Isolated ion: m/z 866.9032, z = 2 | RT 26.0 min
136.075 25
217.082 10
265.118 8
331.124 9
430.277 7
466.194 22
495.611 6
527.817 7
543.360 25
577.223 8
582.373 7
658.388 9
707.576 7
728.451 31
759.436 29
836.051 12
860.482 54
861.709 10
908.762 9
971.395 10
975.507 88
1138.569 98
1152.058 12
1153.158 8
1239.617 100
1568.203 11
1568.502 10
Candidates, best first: {"TDGGYTYDTTDLAAIR": 0.99}
Molecular formula: C74H113N19O29 | Calculated mass: 1731.7952 Da | Bonds covered: 10 of 15 | Species: Spironucleus salmonicida | Observed mass: 1731.792 Da | Order not fixed by the main ion series: T1-D2, A13-R16
Interpreted peaks: 136.075 [imm(Y)], 217.082 [b2], 265.118 [int YT], 331.124 [b4], 430.277 [y4], 543.360 [y5], 577.223 [b6-H2O], 658.388 [y6], 759.436 [y7], 860.482 [y8], 975.507 [y9], 1138.569 [y10], 1239.617 [y11]

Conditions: Derived from Spironucleus salmonicida. Experimental condition: extract: native anti-HA co-immunoprecipitation eluate. Proteolysis: trypsin. Instrument for these spectra: Orbitrap Fusion Lumos.